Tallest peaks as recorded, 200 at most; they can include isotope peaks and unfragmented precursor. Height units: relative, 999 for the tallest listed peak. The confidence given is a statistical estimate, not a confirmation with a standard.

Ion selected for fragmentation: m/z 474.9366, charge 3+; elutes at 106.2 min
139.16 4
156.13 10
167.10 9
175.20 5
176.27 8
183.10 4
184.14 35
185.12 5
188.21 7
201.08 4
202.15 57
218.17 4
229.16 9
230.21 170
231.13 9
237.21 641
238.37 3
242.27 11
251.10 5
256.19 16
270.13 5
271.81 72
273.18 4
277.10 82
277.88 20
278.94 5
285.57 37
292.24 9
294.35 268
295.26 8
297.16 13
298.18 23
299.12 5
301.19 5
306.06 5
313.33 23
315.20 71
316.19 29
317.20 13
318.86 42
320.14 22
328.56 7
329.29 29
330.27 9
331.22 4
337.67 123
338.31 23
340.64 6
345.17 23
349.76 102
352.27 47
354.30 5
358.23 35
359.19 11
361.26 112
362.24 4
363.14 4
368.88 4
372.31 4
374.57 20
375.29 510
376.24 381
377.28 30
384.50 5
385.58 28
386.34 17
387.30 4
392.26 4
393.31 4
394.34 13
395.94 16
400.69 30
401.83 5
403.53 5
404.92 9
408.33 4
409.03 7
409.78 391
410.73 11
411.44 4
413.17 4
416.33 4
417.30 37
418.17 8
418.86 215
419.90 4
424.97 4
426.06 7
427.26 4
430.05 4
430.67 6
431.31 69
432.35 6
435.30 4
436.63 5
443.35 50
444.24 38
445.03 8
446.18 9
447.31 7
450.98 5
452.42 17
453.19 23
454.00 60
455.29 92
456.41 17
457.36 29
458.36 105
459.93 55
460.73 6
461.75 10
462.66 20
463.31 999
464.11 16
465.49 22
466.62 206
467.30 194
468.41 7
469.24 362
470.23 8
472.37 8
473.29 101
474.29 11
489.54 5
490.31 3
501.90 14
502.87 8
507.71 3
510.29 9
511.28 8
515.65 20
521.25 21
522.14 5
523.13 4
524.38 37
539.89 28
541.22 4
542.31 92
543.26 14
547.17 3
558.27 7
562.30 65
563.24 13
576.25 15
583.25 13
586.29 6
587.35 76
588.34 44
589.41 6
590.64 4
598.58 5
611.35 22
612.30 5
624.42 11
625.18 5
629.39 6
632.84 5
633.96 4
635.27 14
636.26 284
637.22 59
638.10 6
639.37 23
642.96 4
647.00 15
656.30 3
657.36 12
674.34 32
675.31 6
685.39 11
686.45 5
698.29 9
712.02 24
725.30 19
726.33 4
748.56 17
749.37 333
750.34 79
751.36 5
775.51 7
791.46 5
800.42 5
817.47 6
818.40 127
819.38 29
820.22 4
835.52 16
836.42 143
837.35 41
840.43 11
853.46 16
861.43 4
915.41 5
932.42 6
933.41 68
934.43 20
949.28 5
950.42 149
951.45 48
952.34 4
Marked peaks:
* 376.24 = y1
* 237.21 = y2(2+)
* 587.35 = y3
* 294.35 = y3(2+)
* 674.34 = y4
* 337.67 = y4(2+)
* 521.25 = b2
* 636.26 = b3
* 749.37 = b4
* 375.29 = b4(2+)
* 836.42 = b5
* 418.86 = b5(2+)
* 950.42 = b6
* 455.29 = y2-H2O
* 818.40 = b5-H2O
* 409.78 = b5-H2O(2+)
* 466.62 = b6-H2O(2+)
* 469.24 = precursor-H2O(3+)
* 377.28 = y1 13C
* 456.41 = y2-H2O 13C
* 522.14 = b2 13C
* 637.22 = b3 13C
* 675.31 = y4 13C
* 750.34 = b4 13C
* 837.35 = b5 13C
* 951.45 = b6 13C
Best hit: (tmt)-QYDISNPK(tmt) (prob. 0.99)
Formula: C58[13C]8H105N13[15N]2O19 | Theoretical neutral mass: 1421.7920 Da | Matched intensity: 52% | Organism: Rattus norvegicus | Measured neutral mass: 1421.788 Da

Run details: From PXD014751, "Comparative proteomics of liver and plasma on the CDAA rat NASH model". Sample from Rattus norvegicus. Conditions of this sample: strain: Han Wistar (RjHan:WI); time: 12 weeks on diet; diet: CDAA and CSAA animals mixed in one TMT plex. Protease: trypsin. Fragmentation by CID; spectra measured on Orbitrap Fusion Lumos. Fragment masses are of low resolution, good to about 0.5 m/z.